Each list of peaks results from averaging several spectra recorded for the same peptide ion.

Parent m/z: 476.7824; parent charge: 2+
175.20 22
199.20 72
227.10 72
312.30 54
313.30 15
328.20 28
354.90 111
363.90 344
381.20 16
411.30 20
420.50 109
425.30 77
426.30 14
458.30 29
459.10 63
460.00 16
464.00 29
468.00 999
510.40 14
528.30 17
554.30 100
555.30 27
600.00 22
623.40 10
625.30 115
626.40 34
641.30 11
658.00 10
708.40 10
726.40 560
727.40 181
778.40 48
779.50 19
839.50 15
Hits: {"ILTAELHR": "99%"}
PTMs: none
Molecular formula: C42H73N13O12
Explained intensity: 93%
Cleavages seen: 7 of 7
Protein: 2-Hydroxyacid oxidase 2 (Hao2, Q07523)
Position in protein: 323-330
Protein's organism: Rattus norvegicus
Assignments: 175.20 [y1], 312.30 [y2], 425.30 [y3], 554.30 [y4], 625.30 [y5], 726.40 [y6], 363.90 [y6^2+], 420.50 [y7^2+], 227.10 [b2], 328.20 [b3], 528.30 [b5], 778.40 [b7], 708.40 [y6-H2O], 354.90 [y6-H2O^2+], 411.30 [y7-H2O^2+], 381.20 [b4-H2O], 623.40 [b6-H2O], 199.20 [a2], 468.00 [parent-H2O^2+], 426.30 [y3 isotope], 555.30 [y4 isotope], 626.40 [y5 isotope], 727.40 [y6 isotope], 779.50 [b7 isotope]

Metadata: The sample was obtained from Rattus norvegicus. Fragmentation by CID. Fragment masses are of low resolution, good to about 0.5 m/z.